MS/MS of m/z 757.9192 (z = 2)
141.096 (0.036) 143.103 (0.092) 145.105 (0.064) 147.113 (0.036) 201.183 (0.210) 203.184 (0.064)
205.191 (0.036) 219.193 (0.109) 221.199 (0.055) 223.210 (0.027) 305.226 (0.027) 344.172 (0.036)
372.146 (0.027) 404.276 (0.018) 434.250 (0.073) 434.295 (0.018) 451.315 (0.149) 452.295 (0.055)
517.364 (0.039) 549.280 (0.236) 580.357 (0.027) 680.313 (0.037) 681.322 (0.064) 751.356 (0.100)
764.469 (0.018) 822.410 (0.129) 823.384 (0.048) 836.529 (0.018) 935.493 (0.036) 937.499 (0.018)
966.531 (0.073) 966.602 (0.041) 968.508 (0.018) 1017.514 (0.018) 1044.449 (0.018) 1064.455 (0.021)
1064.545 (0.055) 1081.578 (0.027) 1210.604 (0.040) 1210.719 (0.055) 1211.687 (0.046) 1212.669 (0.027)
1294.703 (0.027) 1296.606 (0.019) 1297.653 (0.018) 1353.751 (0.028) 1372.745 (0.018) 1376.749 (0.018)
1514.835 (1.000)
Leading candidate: [iTRAQ8plex]-EDMAALEK[iTRAQ8plex]
Confidence: 0.99
Modified residues: an iTRAQ 8-plex tag on the N-terminus and an iTRAQ 8-plex tag on K8
Theoretical neutral mass: 1513.8272 Da
Precursor error: -2.2 ppm
Backbone bonds with an ion: 7 of 7
Measured neutral mass: 1513.824 Da
Residues whose order the peaks leave open: none
What each peak is: 434.25 -> b1, 434.30 -> y1-NH3, 451.32 -> y1, 549.28 -> b2, 580.36 -> y2, 680.31 -> b3, 751.36 -> b4, 764.47 -> y4, 822.41 -> b5, 935.49 -> b6, 1064.55 -> y7-NH3, 1081.58 -> y7, 1514.84 -> precursor

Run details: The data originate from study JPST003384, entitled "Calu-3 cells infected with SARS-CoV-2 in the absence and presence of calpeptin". Biological source: Homo sapiens. Recorded for this sample: strain: Calu-3; material: cells. Protease for the digest: trypsin. Data were collected on TripleTOF 5600.